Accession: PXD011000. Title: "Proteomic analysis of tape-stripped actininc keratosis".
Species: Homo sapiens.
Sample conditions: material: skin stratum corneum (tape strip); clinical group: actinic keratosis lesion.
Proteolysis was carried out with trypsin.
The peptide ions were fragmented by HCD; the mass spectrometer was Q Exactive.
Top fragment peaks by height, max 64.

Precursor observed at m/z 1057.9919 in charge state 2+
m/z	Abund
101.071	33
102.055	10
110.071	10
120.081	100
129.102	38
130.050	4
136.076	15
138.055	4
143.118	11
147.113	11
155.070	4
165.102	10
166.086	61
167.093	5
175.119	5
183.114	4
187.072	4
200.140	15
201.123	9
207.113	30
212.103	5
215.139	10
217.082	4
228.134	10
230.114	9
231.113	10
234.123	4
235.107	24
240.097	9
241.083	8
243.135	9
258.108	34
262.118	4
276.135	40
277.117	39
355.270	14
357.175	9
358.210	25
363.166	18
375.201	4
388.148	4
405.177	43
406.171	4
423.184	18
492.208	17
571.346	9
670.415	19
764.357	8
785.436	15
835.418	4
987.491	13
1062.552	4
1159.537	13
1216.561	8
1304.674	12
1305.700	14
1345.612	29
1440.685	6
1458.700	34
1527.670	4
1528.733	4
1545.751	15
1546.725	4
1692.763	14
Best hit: KLISEVDSDGDGEISFQEF [confident, 99%]
Monoisotopic mass: 2113.9692 Da | Precursor mass error: +0.0 ppm | Share of listed intensity explained: 73% | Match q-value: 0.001 | From protein: Calmodulin-like protein 5 (CALML5, Q9NZT1) | Location: 51-69 | Organism: Homo sapiens | Observed mass: 2113.969 Da | Termini: one end was not made by the enzyme
Fragment ions:
m/z 166.086: y(1)
m/z 423.184: y(3)
m/z 355.270: b(3)
m/z 571.346: b(5)
m/z 670.415: b(6)
m/z 785.436: b(7)
m/z 987.491: b(9)
m/z 1159.537: b(11)
m/z 1216.561: b(12)
m/z 1345.612: b(13)
m/z 1458.700: b(14)
m/z 1545.751: b(15)
m/z 1692.763: b(16)
m/z 277.117: y(2)-H2O
m/z 405.177: y(3)-H2O
m/z 1440.685: b(14)-H2O
m/z 764.357: b(15)-H2O^2
m/z 183.114: int(IS-H2O)
m/z 187.072: int(GE)
m/z 201.123: int(IS)
m/z 207.113: int(SF-CO)
m/z 215.139: int(EI-CO)
m/z 217.082: int(SE)
m/z 230.114: int(QE-CO)
m/z 235.107: int(SF)
m/z 240.097: int(QE-H2O)
m/z 243.135: int(EI)
m/z 258.108: int(QE)
m/z 276.135: int(FQ)
m/z 363.166: int(SFQ)
m/z 492.208: int(SFQE)
m/z 101.071: Q immonium
m/z 102.055: E immonium
m/z 120.081: F immonium